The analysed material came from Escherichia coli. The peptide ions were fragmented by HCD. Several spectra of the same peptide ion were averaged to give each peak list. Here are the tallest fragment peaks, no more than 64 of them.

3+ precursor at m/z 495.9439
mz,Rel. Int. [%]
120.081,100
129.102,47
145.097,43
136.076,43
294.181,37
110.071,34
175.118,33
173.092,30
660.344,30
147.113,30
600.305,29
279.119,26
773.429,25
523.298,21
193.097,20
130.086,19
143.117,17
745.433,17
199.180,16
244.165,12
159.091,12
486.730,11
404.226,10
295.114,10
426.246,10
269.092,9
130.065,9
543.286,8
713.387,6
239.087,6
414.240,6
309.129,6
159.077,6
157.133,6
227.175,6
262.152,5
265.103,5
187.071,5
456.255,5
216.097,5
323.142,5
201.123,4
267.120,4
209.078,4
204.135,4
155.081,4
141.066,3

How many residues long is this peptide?
It contains 15 residues.

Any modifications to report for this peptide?
None.

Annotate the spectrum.
y1 +K at 147.11, y2 +G at 204.14, y6 at 543.29, y7 +G at 600.31, y8 +L at 713.39, b4 at 456.26, b6 +FG at 660.34, b7 +L at 773.43, y1-H2O at 129.10, y1-NH3 at 130.09, a7 at 745.43, imm(F) at 120.08

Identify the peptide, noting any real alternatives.
- RGEIFGLLGPNGAGK | 0.99

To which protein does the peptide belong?
Probable multidrug ABC transporter ATP-binding protein YbhF (ybhF, P0A9U1), residues 354 to 368.